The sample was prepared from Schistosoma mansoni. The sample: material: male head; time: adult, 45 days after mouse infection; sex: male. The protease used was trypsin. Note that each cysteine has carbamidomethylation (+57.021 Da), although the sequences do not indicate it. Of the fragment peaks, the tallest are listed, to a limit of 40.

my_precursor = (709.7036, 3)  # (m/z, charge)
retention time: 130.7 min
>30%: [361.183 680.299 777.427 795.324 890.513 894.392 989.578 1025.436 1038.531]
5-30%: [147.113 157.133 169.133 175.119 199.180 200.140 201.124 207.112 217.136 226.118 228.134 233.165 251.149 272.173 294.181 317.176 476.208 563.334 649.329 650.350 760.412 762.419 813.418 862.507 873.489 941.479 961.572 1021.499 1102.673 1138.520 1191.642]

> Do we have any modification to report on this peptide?
No modification to report.

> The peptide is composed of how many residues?
Residues: 19.

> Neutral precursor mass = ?
The m/z less the proton mass (1.00728), all multiplied by 3, is 2126.089 Da.

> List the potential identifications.
KPLSHVDLVIMVDGFDGER [very strong, 99%]

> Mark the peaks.
y1 175.119, y3 361.183, y4 476.208, y6 680.299, y7 795.324, y8 894.392, y9 1025.436, y10 1138.520, b5 563.334, b7 777.427, b8 890.513, b9 989.578, b10 1102.673, b7-NH3 760.412, b8-NH3 873.489, internal-LS 201.124, internal-PLSHVD 649.329

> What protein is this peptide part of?
serine--tRNA ligase (G4VIZ9), residues 167 to 185.